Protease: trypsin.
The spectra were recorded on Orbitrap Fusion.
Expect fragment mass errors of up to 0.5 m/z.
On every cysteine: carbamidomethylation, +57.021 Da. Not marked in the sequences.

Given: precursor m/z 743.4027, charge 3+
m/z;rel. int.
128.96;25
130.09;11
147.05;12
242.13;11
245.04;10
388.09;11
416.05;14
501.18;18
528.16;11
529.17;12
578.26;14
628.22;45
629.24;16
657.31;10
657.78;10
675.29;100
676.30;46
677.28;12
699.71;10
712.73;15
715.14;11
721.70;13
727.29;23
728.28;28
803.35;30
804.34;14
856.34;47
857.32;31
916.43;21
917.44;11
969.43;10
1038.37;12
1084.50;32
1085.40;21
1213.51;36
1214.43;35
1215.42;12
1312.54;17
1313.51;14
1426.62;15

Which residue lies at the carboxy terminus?
Residue: lysine (K).

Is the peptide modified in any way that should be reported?
None to report.

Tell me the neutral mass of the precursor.
It comes to 2227.186 Da, via (m/z − 1.00728) × 3.

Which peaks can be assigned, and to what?
y1 +K at 147.05; y6 at 578.26; y7 +P at 675.29; y8 +K at 803.35; y9 +L at 916.43; y14³⁺ at 501.18; b6 at 628.22; b7 +V at 727.29; b8 +E at 856.34; b9 +L at 969.43; b10 +D at 1084.50; b11 +E at 1213.51; b12 +V at 1312.54; y2-H2O at 242.13; a1 or y1-H2O at 128.96; b6 iso1 at 629.24; y7 iso1 at 676.30; y8 iso1 at 804.34; b8 iso1 at 857.32; y9 iso1 at 917.44; b10 iso1 at 1085.40; b12 iso1 at 1313.51

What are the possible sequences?
RGAVEDVELDEVLKPGFGGIK, 99%

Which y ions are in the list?
y1, y6, y7, y8, y9 and y14.